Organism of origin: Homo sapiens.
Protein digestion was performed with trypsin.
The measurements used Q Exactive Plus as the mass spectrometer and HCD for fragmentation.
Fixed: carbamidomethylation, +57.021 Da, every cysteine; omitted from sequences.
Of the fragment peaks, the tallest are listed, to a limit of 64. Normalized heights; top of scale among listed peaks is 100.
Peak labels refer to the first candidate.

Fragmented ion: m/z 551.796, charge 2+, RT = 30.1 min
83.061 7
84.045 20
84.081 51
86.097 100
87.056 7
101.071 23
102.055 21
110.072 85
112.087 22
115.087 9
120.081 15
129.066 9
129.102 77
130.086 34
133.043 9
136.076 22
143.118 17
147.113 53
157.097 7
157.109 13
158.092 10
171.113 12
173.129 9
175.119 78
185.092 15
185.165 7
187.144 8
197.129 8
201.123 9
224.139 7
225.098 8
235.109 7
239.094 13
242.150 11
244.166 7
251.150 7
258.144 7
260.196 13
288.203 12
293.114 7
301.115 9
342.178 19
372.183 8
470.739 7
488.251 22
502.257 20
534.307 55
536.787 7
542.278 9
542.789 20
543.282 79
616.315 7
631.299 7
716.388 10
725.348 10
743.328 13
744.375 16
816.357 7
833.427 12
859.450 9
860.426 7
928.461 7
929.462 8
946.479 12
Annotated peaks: 175.119 = y1 +R | 859.450 = y7 | 946.479 = y8 +S | 631.299 = b5 | 744.375 = b6 +L | 928.461 = b8 +PS | 157.109 = y1-H2O | 158.092 = y1-NH3 | 342.178 = y3-NH3 | 372.183 = y6-NH3++ | 929.462 = y8-NH3 | 716.388 = a6 | 542.789 = precursor-H2O++ | 543.282 = precursor-NH3++ | 84.045 = Q-NH3 immonium | 86.097 = L/I immonium | 101.071 = Q immonium | 112.087 = R-NH3 immonium | 133.043 = C(cam) immonium
Shortlist:
1. RSVQCLPSR	confident, 99%
PTMs: only the fixed ones; Elemental formula: C44H79N17O14S; Matched intensity: 38%; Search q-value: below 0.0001; Taxon: Homo sapiens; Precursor neutral mass: 1101.577 Da; Order not fixed by the main ion series: V3-C5, P7-S8